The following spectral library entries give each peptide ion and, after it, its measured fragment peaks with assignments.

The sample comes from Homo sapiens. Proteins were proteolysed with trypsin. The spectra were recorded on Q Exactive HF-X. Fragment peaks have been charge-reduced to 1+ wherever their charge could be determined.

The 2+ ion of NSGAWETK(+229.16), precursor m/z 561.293
(101.071;6.9)
(110.071;8.0)
(158.092;13.3)
(159.092;19.6) = imm W
(175.119;49.3)
(202.082;21.6) = b2
(215.139;12.7)
(230.170;40.7) = tag ion
(240.098;7.2)
(259.104;16.2) = b3
(271.177;7.1)
(288.203;100.0)
(301.243;8.3)
(329.238;9.4)
(345.197;6.0)
(376.275;17.0) = y1
(415.287;8.5)
(443.281;5.8)
(477.324;22.2) = y2
(510.267;12.1)
(517.245;16.2)
(552.767;6.1)
(574.267;9.4)
(588.356;6.0) = y3-H2O
(606.299;23.5)
(606.366;18.9) = y3
(623.351;9.2)
(732.351;8.9)
(752.394;7.4)
(760.345;8.1)
(770.388;45.7)
(778.348;11.5)
(792.446;11.5) = y4
(862.444;8.8)
(880.452;9.1)
(902.465;9.8)
(966.414;22.0)
(971.546;9.4)
(1057.584;46.6)
(1122.537;70.5)
Probability correct: 0.99

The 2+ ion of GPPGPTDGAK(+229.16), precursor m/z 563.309
(102.055;9.6)
(110.071;15.4)
(112.087;7.9)
(116.070;5.6)
(136.076;28.1)
(155.081;51.0) = b2
(158.092;13.2)
(175.119;38.0)
(212.103;6.5)
(213.313;6.2)
(230.170;30.5) = tag ion
(234.124;5.4) = b3-H2O
(245.124;6.1)
(252.134;6.4) = b3
(309.155;5.8) = b4
(376.275;17.8) = y1
(425.214;8.7)
(458.281;7.1)
(504.334;41.0) = y3
(554.286;5.3)
(572.324;10.3)
(577.275;7.1)
(619.361;13.0) = y4
(673.372;5.6)
(701.367;15.9)
(720.409;7.7) = y5
(817.462;25.4) = y6
(874.483;17.4) = y7
(953.433;5.7)
(967.450;7.8)
(968.449;17.7)
(970.460;8.9)
(971.458;14.7)
(971.538;52.2) = y8
(1024.500;6.8)
(1025.559;13.0)
(1061.552;8.3)
(1068.588;17.0) = y9
(1125.577;100.0)
(1530.659;19.3)
Probability correct: 0.99

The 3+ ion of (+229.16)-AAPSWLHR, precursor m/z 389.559
(110.071;42.3) = imm H
(120.081;13.8)
(132.081;5.7)
(156.593;4.5) = y2(2+)
(158.092;6.7) = y1-NH3
(159.092;74.3) = imm W
(170.060;7.6)
(171.149;11.4)
(175.119;45.3) = y1
(190.061;14.1)
(214.611;4.5)
(230.170;53.9) = tag ion
(248.180;5.9)
(251.146;12.6)
(257.140;6.3)
(273.212;8.2) = a1
(285.134;6.4)
(295.151;12.0) = y2-NH3
(297.660;4.3) = y4-NH3(2+)
(301.207;39.8) = b1
(312.178;32.3) = y2
(330.705;6.3)
(331.207;12.9)
(344.249;18.9) = a2
(372.244;100.0) = b2
(374.197;4.5)
(376.275;28.4)
(386.260;8.1)
(393.234;7.1)
(402.192;4.8)
(403.194;5.9)
(425.262;39.3) = y3
(433.297;9.9)
(528.334;10.8) = a4
(538.319;10.5) = b4-H2O
(556.329;26.2) = b4
(580.366;13.3)
(611.341;16.4) = y4
(698.373;9.4) = y5
(714.413;8.1)
Probability correct: 0.99

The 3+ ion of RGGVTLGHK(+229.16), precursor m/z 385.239
(102.055;15.6)
(110.071;66.2) = imm H
(112.087;7.8) = imm R-NH3
(136.076;9.0)
(157.125;6.5)
(158.092;6.6)
(170.121;14.8)
(175.119;31.0)
(184.118;7.0)
(193.072;20.4)
(221.067;34.3)
(225.043;14.4)
(230.170;100.0) = tag ion
(239.095;10.1)
(249.098;12.0)
(255.145;14.6)
(272.172;23.2)
(330.270;8.3)
(342.225;12.0) = y4(2+)
(367.229;20.4)
(370.219;14.7) = b4
(376.276;89.2) = y1
(416.271;20.0)
(433.297;8.6)
(443.272;13.5) = a5
(453.256;10.8) = b5-H2O
(471.267;23.8) = b5
(477.323;11.1)
(513.335;39.6) = y2
(543.326;9.1)
(550.328;15.7)
(556.356;10.7)
(570.356;21.6) = y3
(576.392;7.2)
(578.324;11.3)
(611.299;15.8)
(613.378;11.4) = a7
(641.373;13.2) = b7
(998.568;11.5)
(1153.694;10.1) = p
Probability correct: 0.99